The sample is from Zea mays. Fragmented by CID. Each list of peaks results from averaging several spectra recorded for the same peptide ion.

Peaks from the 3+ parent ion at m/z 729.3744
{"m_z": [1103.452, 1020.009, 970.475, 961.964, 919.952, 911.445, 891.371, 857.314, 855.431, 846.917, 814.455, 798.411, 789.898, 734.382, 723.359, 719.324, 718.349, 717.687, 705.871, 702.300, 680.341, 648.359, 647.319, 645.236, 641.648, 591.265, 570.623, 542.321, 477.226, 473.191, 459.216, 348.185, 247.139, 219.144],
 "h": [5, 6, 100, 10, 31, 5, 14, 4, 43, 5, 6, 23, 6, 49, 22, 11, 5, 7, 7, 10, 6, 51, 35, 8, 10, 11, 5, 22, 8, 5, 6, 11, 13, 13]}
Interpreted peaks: 219.144 is a2, 247.139 is b2, 348.185 is b3, 459.216 is b4-H2O, 473.191 is internal TENQ, 477.226 is b4, 542.321 is y9(2+), 591.265 is b5, 647.319 is y17(3+), 648.359 is y11(2+), 680.341 is y18(3+), 702.300 is b6-NH3, 705.871 is y12(2+), 719.324 is b6, 723.359 is precursor-H2O(3+), 734.382 is y13(2+), 789.898 is y14-NH3(2+), 798.411 is y14(2+), 814.455 is y7, 846.917 is y15-NH3(2+), 855.431 is y15(2+), 891.371 is b8, 919.952 is y16(2+), 961.964 is y17-NH3(2+), 970.475 is y17(2+), 1020.009 is y18(2+), 1103.452 is b10
Top hit: FVTENQGDPDLRPEQILSK
Posterior probability: 99%
Formula: C95H152N26O33
Theoretical neutral mass: 2185.1015 Da
Matched intensity: 92%